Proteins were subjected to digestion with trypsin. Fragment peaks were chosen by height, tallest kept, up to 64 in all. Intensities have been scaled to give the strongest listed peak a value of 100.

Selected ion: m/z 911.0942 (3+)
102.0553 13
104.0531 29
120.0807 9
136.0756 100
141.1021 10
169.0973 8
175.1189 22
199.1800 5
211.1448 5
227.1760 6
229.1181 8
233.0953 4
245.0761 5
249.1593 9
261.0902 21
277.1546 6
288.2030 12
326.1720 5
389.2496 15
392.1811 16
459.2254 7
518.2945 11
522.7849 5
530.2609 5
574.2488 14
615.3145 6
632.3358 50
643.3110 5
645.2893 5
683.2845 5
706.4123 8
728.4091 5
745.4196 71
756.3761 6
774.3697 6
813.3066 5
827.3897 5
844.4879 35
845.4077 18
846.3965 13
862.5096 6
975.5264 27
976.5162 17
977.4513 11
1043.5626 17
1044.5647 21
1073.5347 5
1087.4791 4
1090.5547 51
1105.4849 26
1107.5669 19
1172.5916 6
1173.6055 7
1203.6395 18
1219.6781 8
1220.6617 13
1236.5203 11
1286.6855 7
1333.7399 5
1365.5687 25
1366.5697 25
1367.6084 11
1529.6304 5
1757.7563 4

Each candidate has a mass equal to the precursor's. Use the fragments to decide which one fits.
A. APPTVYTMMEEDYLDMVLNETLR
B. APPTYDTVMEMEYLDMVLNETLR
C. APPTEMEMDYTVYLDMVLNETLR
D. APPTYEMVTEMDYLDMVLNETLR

Pick B, APPTYDTVMEMEYLDMVLNETLR. Compare the matched b and y ions: 12 for A, 17 for B, 12 for C and 13 for D.

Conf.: 99%
Annotated peaks:
ion	m/z
imm Y	136.0756
y6	745.4196
y9	1090.5547
y5	632.3358
y7	844.4879
imm M	104.0531
y8	975.5264
b10	1105.4849
b12+i	1366.5697
b12	1365.5687
y1	175.1189
ME internal	261.0902
b8	845.4077
y10	1203.6395
YLD internal	392.1811
y3	389.2496
PPTYD internal	574.2488
imm E	102.0553
y2	288.2030
y4	518.2945
b11	1236.5203
a2	141.1021
YL-28 internal	249.1593
LD internal	229.1181
b2	169.0973
PPTY internal	459.2254
YL internal	277.1546
y5-17	615.3145
b6	645.2893
y9-17	1073.5347
b8-18	827.3897
b5	530.2609
b10-18	1087.4791
ME-28 internal	233.0953